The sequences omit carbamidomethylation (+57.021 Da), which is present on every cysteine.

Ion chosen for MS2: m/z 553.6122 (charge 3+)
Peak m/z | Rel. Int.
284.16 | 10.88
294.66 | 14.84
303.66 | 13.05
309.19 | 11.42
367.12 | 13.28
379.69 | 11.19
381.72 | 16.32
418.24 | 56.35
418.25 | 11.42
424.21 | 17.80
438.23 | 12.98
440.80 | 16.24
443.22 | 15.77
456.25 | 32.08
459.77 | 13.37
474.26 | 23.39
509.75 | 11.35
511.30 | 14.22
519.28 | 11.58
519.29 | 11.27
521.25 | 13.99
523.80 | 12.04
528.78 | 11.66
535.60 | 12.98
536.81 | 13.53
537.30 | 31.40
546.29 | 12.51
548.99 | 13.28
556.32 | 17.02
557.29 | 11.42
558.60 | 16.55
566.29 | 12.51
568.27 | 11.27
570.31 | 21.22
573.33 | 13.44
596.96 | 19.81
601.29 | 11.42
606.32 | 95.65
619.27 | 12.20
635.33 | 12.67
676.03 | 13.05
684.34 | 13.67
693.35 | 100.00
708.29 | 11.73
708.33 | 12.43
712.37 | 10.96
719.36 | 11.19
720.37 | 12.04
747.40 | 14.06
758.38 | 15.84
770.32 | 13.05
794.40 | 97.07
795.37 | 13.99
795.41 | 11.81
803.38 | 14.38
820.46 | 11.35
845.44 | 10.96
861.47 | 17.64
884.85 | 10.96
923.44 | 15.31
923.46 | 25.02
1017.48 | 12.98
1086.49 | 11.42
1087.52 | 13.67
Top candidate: TATSIVYETSSTGVSR (near certain, 99%)
Modifications: none
Calculated monoisotopic mass: 1657.8159 Da
Intensity explained: 40%
Bond coverage: 8 of 15
From protein: Ribophorin 1 superfamily protein (NEF87_004444, A0ABY6HXA6)
Residues: 406-421
Stretches of unproven order: T1-I5, G13-R16
Matched peaks:
mz,ion
294.66,y6-18^2+
418.24,y4
456.25,b5-18
474.26,b5
519.29,y5
573.33,b6
606.32,y6
684.34,y13-18^2+
693.35,y7
794.40,y8
923.44,y9
1086.49,y10

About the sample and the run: The biological source of the sample is Candidatus Lokiarchaeum ossiferum. Sample conditions: material: formaldehyde-crosslinked cell lysate; treatment: anti-Lokiactin antibody pull-down; extract: immunoprecipitation, on-bead digest. Digestion was done with trypsin. The mass spectrometer used for acquisition was timsTOF HT.